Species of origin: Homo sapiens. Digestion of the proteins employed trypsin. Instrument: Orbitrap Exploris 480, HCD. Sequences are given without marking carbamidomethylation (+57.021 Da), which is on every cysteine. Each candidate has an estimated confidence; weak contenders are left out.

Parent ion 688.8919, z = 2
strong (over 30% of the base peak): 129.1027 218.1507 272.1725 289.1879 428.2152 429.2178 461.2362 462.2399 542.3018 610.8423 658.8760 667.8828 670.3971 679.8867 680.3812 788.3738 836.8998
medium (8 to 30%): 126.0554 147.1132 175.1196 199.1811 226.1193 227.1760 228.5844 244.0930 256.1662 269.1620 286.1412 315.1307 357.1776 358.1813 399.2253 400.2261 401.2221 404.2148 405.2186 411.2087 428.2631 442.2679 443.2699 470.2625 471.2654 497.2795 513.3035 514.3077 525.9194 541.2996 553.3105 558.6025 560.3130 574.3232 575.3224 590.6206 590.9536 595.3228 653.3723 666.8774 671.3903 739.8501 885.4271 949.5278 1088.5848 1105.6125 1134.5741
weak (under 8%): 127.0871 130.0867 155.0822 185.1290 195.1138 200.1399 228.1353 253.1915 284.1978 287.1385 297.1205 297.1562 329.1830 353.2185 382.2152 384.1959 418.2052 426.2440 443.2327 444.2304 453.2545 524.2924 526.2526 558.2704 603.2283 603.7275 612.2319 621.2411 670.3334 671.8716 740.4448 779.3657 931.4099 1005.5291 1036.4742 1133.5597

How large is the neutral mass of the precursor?
1375.769 Da. Working: subtract the proton mass 1.00728 from the m/z, then multiply by 2.

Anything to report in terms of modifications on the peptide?
No reportable modification.

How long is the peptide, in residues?
It contains 12 residues.

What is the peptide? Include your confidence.
LASRPTRPPEPR - 95%

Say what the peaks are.
175.12,y1
272.17,y2
595.32,y5
949.53,y8
185.13,b2
428.26,b4
1105.61,b10
553.31,b10++
1088.58,b10-NH3
679.89,p-H2O++
680.38,p-NH3++

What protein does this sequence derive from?
La-related protein 1 (LARP1, Q6PKG0), residues 268 to 279.